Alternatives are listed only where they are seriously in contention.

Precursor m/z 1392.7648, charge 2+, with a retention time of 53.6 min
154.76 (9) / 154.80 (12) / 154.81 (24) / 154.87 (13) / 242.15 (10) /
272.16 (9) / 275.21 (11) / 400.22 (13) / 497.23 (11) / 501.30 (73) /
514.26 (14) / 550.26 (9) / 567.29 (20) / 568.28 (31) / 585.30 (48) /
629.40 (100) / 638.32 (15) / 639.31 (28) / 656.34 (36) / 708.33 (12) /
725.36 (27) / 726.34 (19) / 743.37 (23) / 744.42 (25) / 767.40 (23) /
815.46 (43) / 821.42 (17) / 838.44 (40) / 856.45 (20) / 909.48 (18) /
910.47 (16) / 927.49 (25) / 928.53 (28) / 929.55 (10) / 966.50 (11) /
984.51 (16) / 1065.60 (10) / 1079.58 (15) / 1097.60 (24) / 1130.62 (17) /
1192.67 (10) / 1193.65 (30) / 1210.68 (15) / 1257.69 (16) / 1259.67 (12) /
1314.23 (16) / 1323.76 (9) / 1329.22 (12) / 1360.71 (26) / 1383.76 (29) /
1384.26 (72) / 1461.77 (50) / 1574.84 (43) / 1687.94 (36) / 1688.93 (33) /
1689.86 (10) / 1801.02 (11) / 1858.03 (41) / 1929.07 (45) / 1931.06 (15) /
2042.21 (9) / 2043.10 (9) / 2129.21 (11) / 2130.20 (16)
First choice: SALQNAASIAGLLLTTECVIADKPEKK 0.99
Mods: none | Calculated monoisotopic mass: 2783.5103 Da | Protein: Chaperonin GroEL (groEL, B2UKV8) | Protein positions: 501-527 | Protein's organism: Akkermansia muciniphila | Order taken from the database: S1-L3, C18-I20, P24-E25
Peak identities:
- int(LQ), 242.15
- b3, 272.16
- y2, 275.21
- b4, 400.22
- b5-NH3, 497.23
- y4, 501.30
- b5, 514.26
- b6-H2O, 567.29
- b6-NH3, 568.28
- b6, 585.30
- y5, 629.40
- b7-H2O, 638.32
- b7-NH3, 639.31
- b7, 656.34
- b8-H2O, 725.36
- b8-NH3, 726.34
- b8, 743.37
- y6, 744.42
- y7, 815.46
- b9-H2O, 838.44
- b9, 856.45
- b10-H2O, 909.48
- b10-NH3, 910.47
- b10, 927.49
- b11-H2O, 966.50
- b11, 984.51
- b12-H2O, 1079.58
- b12, 1097.60
- y10, 1130.62
- b13-H2O, 1192.67
- b13-NH3, 1193.65
- b13, 1210.68
- y11, 1259.67
- b14, 1323.76
- y12, 1360.71
- parent-H2O++, 1383.76
- parent-NH3++, 1384.26
- y13, 1461.77
- y14, 1574.84
- y15, 1687.94
- y16, 1801.02
- y17, 1858.03
- y18, 1929.07

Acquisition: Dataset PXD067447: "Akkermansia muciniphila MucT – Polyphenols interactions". Material from Akkermansia muciniphila ATCC BAA-835 was analysed. Conditions of this sample: strain: MucT (ATCC BAA-835); material: cells; medium: basal medium; treatment: vehicle control; time: 12 h. Digestion protease: trypsin. Fragmentation was carried out by HCD, with Orbitrap Exploris 480 as the instrument.